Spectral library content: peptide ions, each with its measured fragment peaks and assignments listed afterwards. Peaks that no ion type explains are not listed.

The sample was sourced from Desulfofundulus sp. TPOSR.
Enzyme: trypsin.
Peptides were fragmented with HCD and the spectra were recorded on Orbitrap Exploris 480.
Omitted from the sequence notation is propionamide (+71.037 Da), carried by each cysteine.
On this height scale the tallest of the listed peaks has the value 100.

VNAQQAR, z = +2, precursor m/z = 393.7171
1) 175.120/49 "y1"
2) 214.120/34 "b2"
3) 502.274/34 "y4"
4) 573.315/100 "y5"
5) 670.319/37 "y6-17"
6) 687.355/70 "y6"
Posterior probability: 0.99

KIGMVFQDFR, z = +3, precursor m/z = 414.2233
1) 101.072/9 "immonium Q"
2) 120.081/100 "immonium F"
3) 158.094/4 "y1-17"
4) 175.121/9 "y1"
5) 274.137/3 "y4-18(2+)"
6) 288.138/4 "int GMV"
7) 305.163/4 "y2-17"
8) 322.189/48 "y2"
9) 348.164/4 "y5-17(2+)"
10) 401.224/2 "int IGMV"
11) 402.257/3 "a4"
12) 430.250/13 "b4"
13) 437.216/23 "y3"
14) 501.322/16 "a5"
15) 511.303/2 "b5-18"
16) 529.320/26 "b5"
17) 547.263/3 "y4-18"
18) 548.248/18 "y4-17"
19) 565.275/33 "y4"
20) 676.387/4 "b6"
21) 712.345/15 "y5"
Posterior probability: 0.99